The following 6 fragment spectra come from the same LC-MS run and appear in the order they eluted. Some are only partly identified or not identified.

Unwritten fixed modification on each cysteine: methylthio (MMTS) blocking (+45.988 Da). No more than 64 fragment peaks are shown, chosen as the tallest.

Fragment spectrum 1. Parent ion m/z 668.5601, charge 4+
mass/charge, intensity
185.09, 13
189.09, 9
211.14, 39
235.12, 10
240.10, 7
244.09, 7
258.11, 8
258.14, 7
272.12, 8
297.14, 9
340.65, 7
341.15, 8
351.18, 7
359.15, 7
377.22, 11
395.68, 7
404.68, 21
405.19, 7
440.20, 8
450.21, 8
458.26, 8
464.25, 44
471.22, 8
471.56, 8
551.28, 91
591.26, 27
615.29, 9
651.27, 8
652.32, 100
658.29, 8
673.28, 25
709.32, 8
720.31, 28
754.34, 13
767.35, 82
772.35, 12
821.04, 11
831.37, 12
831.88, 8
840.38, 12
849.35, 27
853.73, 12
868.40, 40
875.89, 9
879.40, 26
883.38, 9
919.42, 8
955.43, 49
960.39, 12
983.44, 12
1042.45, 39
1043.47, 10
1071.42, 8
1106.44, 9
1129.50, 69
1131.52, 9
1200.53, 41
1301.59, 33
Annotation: 377.22 y3 +TTR, 464.25 y4 +S, 551.28 y5 +S, 652.32 y6 +T, 767.35 y7 +N(deam), 868.40 y8 +T, 955.43 y9 +S, 1042.45 y10 +S, 1129.50 y11 +S, 1200.53 y12 +A, 1301.59 y13 +T, 840.38 y17++, 875.89 y18++ +A, 983.44 y20++ +SQ, 821.04 y25+++, 211.14 b2 +LP, 831.37 y17-H2O++, 185.09 internal PS, 189.09 internal ST, 235.12 internal PH, 272.12 internal PSS, 359.15 internal PSSS, 450.21 internal PHSQ
Hits:
* LPSSSPHSQAPSGHTASSSTN(deam)TSSTTR	99%
Mods: deamidation on N21 | Monoisotopic mass: 2670.2117 Da | Protein: E3 ubiquitin-protein ligase RSP5 (RSP5, P39940)

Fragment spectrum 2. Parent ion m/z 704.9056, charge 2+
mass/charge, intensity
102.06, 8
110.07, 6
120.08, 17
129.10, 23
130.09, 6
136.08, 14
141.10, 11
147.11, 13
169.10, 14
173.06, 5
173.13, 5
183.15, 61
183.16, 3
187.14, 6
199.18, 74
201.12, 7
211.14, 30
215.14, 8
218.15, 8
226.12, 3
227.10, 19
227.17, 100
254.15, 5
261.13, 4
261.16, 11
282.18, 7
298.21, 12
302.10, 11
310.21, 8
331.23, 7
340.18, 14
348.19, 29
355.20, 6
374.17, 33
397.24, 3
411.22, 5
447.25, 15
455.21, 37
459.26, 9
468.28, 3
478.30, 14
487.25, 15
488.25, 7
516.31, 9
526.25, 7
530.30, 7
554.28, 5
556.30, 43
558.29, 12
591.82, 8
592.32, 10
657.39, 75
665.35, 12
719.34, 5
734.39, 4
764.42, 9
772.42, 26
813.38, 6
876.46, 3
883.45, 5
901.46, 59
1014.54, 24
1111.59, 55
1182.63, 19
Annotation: 147.11 y1 +K, 261.16 y2 +N, 348.19 y3 +S, 447.25 y4 +V, 657.39 y6 +PI, 772.42 y7 +D, 901.46 y8 +E, 1014.54 y9 +I, 1111.59 y10 +P, 556.30 y10++, 1182.63 y11 +A, 591.82 y11++, 227.17 b2 +LL, 298.21 b3 +A, 129.10 y1-H2O, 130.09 y1-NH3, 883.45 y8-H2O, 199.18 a2, 141.10 internal AP-CO, 169.10 internal AP, 183.15 internal PI-CO, 211.14 internal PI, 282.18 internal LAP, 310.21 internal PIV, 340.18 internal PIE, 397.24 internal PIVS, 411.22 internal APIE, 455.21 internal PIED, 665.35 internal PIEDPI, 102.06 immonium E, 592.32 y11++ isotope
Hits:
* LLAPIEDPIVSNK	99%
Mods: none | Monoisotopic mass: 1407.7973 Da | Protein: Protein OS-9 homolog (YOS9, Q99220) | Cleavage: one end was not made by the enzyme

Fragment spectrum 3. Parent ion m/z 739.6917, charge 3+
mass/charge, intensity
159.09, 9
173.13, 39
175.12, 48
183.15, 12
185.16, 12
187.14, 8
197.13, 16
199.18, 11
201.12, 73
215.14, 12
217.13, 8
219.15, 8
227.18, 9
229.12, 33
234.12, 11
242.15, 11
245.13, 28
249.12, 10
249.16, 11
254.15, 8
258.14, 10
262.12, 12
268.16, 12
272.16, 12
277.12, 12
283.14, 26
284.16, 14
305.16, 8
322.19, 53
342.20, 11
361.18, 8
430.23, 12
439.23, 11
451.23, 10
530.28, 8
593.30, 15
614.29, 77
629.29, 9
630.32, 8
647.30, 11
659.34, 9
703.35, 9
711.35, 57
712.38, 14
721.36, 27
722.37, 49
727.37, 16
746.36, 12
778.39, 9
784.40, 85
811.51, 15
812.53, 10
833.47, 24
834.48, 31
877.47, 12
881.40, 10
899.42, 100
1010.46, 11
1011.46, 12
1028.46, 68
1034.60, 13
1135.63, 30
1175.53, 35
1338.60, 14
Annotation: 175.12 y1 +R, 322.19 y2 +F, 451.23 y3 +E, 614.29 y4 +Y, 727.37 y5 +I, 784.40 y6 +G, 899.42 y7 +N(deam), 1028.46 y8 +E, 1175.53 y9 +F, 1338.60 y10 +Y, 201.12 b2 +VT, 877.47 b8, 305.16 y2-NH3, 881.40 y7-H2O, 1010.46 y8-H2O, 746.36 b7-H2O, 173.13 a2, 199.18 internal LL-CO, 227.18 internal LL, 249.12 internal TF, 277.12 internal FE, 1011.46 y8-H2O isotope
Hits:
* VTFDTSLLYFEN(deam)GIYEFR via the M+2 peak	90%
Mods: deamidation on N12 | Monoisotopic mass: 2214.0521 Da | Protein: Phosphatidylethanolamine N-methyltransferase (CHO2, P05374)

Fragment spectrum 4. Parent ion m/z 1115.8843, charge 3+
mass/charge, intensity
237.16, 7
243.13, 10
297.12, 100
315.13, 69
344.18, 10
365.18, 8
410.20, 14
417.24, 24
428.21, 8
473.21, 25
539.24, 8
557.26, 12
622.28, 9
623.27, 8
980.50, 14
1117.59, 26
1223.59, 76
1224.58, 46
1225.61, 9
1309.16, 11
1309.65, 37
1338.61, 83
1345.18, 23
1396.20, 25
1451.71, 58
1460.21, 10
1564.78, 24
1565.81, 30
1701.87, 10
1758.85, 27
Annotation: 417.24 y3 +LER, 980.50 y8, 1223.59 y10 +NE, 1338.61 y11 +N(deam), 1451.71 y12 +I, 1564.78 y13 +I, 1758.85 y15 +GH, 1309.16 y23++, 315.13 b3 +EGQ, 428.21 b4 +L, 557.26 b5 +E, 297.12 b3-H2O, 410.20 b4-H2O, 539.24 b5-H2O, 243.13 internal LE, 344.18 internal LET
Hits:
* EGQLETATATTIEELGHIIN(deam)NELTSFDLER	65%
* EGQLETATATTIEELGHIINN(deam)ELTSFDLER	25%
Protein: UBX domain-containing protein 2 (UBX2, Q04228)

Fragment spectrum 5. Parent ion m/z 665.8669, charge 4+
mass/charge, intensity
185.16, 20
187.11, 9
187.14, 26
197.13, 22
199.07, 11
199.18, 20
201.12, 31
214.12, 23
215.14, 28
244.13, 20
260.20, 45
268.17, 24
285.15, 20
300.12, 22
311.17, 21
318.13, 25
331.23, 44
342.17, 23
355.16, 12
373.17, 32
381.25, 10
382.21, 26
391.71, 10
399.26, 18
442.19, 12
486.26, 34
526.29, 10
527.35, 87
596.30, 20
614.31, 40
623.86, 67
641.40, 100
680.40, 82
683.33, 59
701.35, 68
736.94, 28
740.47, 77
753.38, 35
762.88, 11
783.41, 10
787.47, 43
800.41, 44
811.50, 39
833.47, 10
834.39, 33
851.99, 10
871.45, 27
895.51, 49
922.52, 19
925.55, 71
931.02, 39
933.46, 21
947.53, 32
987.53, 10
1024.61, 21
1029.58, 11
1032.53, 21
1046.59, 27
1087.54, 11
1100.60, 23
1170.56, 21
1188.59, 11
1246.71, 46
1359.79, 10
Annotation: no ion series assigned
Hits: no confident match

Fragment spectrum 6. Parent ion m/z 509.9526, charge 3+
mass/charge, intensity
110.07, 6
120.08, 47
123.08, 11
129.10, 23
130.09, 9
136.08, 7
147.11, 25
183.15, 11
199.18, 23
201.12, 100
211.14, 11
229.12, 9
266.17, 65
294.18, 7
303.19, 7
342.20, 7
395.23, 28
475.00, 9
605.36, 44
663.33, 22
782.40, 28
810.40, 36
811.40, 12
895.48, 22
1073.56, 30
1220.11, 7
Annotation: 147.11 y1 +K, 294.18 y2 +F, 395.23 y3 +T, 605.36 y5 +PI, 303.19 y5++, 1073.56 y9, 229.12 b2 +DI, 342.20 b3 +I, 663.33 b6 +LD(na)A, 810.40 b7 +F, 129.10 y1-H2O, 130.09 y1-NH3, 201.12 a2, 782.40 a7, 183.15 internal LP-CO, 211.14 internal LP, 120.08 immonium F
Hits:
* DIILDAFLPITFK with a sodium ion in place of a proton (+21.982 Da) (unlocalised)	90%
Protein: Arrestin-related trafficking adapter 3 (ALY2, P47029)

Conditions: The sample derives from Saccharomyces cerevisiae. Sample conditions: material: whole cell lysate, affinity pulldown eluate; medium: YPD; time: mid-exponential phase. Digestion was done with trypsin. Recorded on Q Exactive.